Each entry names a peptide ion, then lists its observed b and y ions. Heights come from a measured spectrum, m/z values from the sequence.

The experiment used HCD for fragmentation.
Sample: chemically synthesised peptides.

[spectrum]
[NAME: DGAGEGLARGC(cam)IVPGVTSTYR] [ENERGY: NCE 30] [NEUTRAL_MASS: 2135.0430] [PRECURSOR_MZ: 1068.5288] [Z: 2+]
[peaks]
(175.12 10%) <y1>
(338.18 2%) <y2>
(526.26 1%) <y4>
(783.40 1%) <y7>
(827.40 5%) <b9>
(853.95 21%) <y16^2>
(880.45 18%) <y8>
(979.52 4%) <y9>
(1011.02 100%) <y20^2>
(1092.60 2%) <y10>
(1252.64 1%) <y11>
(1256.61 12%) <b13>
(1309.66 5%) <y12>

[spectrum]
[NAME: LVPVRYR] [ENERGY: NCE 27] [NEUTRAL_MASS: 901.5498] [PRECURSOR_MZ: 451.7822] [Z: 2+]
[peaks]
(175.12 11%) <y1>
(213.16 11%) <b2>
(345.71 100%) <y5^2>
(395.24 5%) <y6^2>
(690.40 37%) <y5>

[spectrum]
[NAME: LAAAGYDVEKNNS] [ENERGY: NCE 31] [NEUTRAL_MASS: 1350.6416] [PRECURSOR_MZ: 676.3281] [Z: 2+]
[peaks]
(106.05 2%) <y1>
(185.13 100%) <b2>
(220.09 6%) <y2>
(256.17 89%) <b3>
(327.20 15%) <b4>
(334.14 5%) <y3>
(384.22 7%) <b5>
(462.23 26%) <y4>
(484.72 1%) <y8^2>
(513.23 1%) <y9^2>
(547.29 4%) <b6>
(548.75 1%) <y10^2>
(584.27 2%) <y11^2>
(591.27 18%) <y5>
(619.79 1%) <y12^2>
(623.81 1%) <b12^2>
(662.31 4%) <b7>
(690.34 12%) <y6>
(761.38 2%) <b8>
(805.37 19%) <y7>
(890.43 1%) <b9>
(968.43 9%) <y8>
(1018.52 1%) <b10>
(1025.45 25%) <y9>
(1096.49 13%) <y10>
(1132.56 2%) <b11>
(1167.53 12%) <y11>
(1238.56 5%) <y12>

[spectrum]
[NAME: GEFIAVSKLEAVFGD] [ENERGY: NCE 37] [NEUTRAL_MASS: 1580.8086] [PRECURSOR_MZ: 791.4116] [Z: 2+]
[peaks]
(134.04 19%) <y1>
(187.07 49%) <b2>
(191.07 33%) <y2>
(334.14 100%) <b3>
(338.13 44%) <y3>
(447.22 13%) <b4>
(518.26 27%) <b5>
(617.33 15%) <b6>
(945.54 18%) <b9>
(965.49 8%) <y9>
(1064.56 8%) <y10>
(1074.58 14%) <b10>
(1145.62 20%) <b11>
(1244.69 7%) <b12>

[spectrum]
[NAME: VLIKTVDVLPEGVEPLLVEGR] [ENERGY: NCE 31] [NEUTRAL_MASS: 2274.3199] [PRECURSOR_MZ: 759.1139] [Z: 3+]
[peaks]
(175.12 8%) <y1>
(213.16 9%) <b2>
(232.14 9%) <y2>
(326.24 3%) <b3>
(361.18 17%) <y3>
(392.24 17%) <y7^2>
(460.25 16%) <y4>
(573.34 17%) <y5>
(647.85 52%) <y12^2>
(654.45 4%) <b6>
(686.42 8%) <y6>
(704.40 4%) <y13^2>
(769.48 25%) <b7>
(783.47 100%) <y7>
(868.55 32%) <b8>
(912.51 44%) <y8>
(981.63 45%) <b9>
(1011.58 7%) <y9>
(1068.60 29%) <y10>
(1197.65 13%) <y11>
(1264.75 6%) <b12>
(1294.70 30%) <y12>